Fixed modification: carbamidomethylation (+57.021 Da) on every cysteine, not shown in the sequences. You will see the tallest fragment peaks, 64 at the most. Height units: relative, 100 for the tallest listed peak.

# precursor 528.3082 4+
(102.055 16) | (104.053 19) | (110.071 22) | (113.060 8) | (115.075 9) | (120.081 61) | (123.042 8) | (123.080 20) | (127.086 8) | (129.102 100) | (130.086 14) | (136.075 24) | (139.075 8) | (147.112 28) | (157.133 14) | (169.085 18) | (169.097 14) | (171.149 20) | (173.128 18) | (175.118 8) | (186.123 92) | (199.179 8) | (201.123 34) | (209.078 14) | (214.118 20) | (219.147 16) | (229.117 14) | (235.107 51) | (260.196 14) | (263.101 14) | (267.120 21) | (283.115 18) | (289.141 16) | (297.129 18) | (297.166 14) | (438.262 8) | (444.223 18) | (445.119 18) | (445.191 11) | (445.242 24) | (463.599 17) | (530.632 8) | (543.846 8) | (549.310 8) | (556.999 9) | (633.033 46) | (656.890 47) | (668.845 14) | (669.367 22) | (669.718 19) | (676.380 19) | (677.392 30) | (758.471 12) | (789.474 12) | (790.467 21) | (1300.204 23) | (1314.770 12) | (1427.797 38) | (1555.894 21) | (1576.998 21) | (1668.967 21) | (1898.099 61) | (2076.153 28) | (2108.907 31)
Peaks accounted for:
y1 +K: 147.11
y2 +L: 260.20
y7: 758.47
y10 2+ +TVK: 543.85
y12 2+ +PE: 656.89
y12 3+: 438.26
y13 +D: 1427.80
y14 +K: 1555.89
y15 +L: 1668.97
y15 3+: 557.00
y17 3+ +DI: 633.03
b2 +NV: 214.12
y1-H2O: 129.10
y1-NH3: 130.09
a2: 186.12
E immonium: 102.06
What it could be: {"NVDILKDPETVKQLGSILK": "very strong"}
Modifications: none | Formula: C94H164N24O30 | Share of listed intensity explained: 35% | Cleavages seen: 9 of 18 | Observed mass: 2109.204 Da

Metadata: Organisms in this study: Homo sapiens and Mus musculus. Recorded for this sample: method: HCD, Orbitrap MS/MS peak list (MaxQuant). Protease: trypsin. The software merged each recognised isotope cluster into one peak at charge 1.